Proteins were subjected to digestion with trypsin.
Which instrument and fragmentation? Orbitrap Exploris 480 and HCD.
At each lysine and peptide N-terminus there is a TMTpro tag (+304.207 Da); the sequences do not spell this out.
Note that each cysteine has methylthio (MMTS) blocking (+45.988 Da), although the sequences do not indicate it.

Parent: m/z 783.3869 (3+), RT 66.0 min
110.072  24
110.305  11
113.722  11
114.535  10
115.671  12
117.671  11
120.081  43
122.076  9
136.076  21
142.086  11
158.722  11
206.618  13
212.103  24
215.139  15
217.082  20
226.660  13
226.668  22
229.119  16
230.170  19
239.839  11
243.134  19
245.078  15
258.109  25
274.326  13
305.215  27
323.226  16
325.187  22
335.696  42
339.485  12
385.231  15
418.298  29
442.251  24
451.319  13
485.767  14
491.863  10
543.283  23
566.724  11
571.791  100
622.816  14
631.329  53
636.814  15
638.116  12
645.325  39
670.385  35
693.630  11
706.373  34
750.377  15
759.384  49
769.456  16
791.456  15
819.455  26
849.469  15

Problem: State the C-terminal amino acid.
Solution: Leucine or isoleucine, symbol L/I.

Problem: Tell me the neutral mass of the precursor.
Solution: The neutral mass is 2347.139 Da, from (m/z − 1.00728) × 3.

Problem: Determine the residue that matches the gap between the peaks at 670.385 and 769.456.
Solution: The gap amounts to 99.071; the matching residue is valine (V) at residue mass 99.068.

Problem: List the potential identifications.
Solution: LHDVNSDGFLDEQELEAL
ID confidence: very high

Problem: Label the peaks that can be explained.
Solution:
110.072 H immonium
120.081 F immonium
215.139 internal EL-CO
217.082 internal DE-CO
229.119 internal LD
243.134 internal EL
245.078 internal DE
258.109 internal EQ
305.215 intact tag
335.696 b3++
385.231 b4++
418.298 b1
442.251 b5++
485.767 b6++
543.283 b7++
571.791 b8++
636.814 b9-NH3++
645.325 b9++
670.385 b3
750.377 b11-H2O++
759.384 b11++
769.456 b4

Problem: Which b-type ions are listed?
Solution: b1, b3, b4, b5, b6, b7, b8, b9 and b11.

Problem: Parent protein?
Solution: Nucleobindin-2 (NUCB2, P80303), residues 252 to 269.

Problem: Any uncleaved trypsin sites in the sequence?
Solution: No missed sites.

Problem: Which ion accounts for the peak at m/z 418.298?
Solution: m/z 418.298: b1, the first residue (L), charge 1+.